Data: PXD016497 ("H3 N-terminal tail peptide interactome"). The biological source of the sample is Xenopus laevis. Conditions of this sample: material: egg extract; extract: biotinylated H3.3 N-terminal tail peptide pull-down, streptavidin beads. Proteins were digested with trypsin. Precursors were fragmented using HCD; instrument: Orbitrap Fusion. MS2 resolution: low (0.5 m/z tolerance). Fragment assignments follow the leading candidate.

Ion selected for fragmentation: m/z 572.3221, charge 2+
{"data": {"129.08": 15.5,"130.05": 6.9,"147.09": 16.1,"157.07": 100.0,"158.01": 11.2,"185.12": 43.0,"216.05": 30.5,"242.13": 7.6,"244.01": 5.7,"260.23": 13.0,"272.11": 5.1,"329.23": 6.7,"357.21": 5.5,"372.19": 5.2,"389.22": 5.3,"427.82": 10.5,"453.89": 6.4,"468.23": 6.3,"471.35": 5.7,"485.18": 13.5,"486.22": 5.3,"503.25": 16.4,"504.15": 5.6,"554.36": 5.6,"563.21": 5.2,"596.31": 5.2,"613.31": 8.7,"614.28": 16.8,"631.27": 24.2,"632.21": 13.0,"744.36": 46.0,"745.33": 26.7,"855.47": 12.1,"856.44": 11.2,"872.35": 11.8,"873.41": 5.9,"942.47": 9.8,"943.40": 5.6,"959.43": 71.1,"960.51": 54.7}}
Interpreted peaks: 147.09 = y1 +K; 260.23 = y2 +L; 389.22 = y3 +E; 503.25 = y4 +N; 631.27 = y5 +Q; 744.36 = y6 +L; 872.35 = y7 +Q; 959.43 = y8 +S; 185.12 = b2 +AL; 272.11 = b3 +S; 129.08 = y1-H2O; 242.13 = y2-H2O; 485.18 = y4-H2O; 614.28 = y5-NH3; 855.47 = y7-NH3; 427.82 = y7-H2O^2; 942.47 = y8-NH3; 471.35 = y8-H2O^2; 157.07 = a2; 244.01 = a3; 613.31 = y5-H2O or a6; 563.21 = parent-H2O^2; 504.15 = y4+i; 632.21 = y5+i; 745.33 = y6+i; 873.41 = y7+i; 943.40 = y8-NH3+i; 960.51 = y8+i
First choice: ALSQLQNELK
Confidence: 99%
Modified residues: none; Chemical formula: C49H86N14O17; Monoisotopic mass: 1142.6295 Da; Precursor error: +0.1 ppm; Share of listed intensity explained: 84%; Backbone bonds with an ion: 8 of 9; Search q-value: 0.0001; Species: Xenopus laevis; Neutral mass: 1142.630 Da; Residues whose order the peaks leave open: A1-L2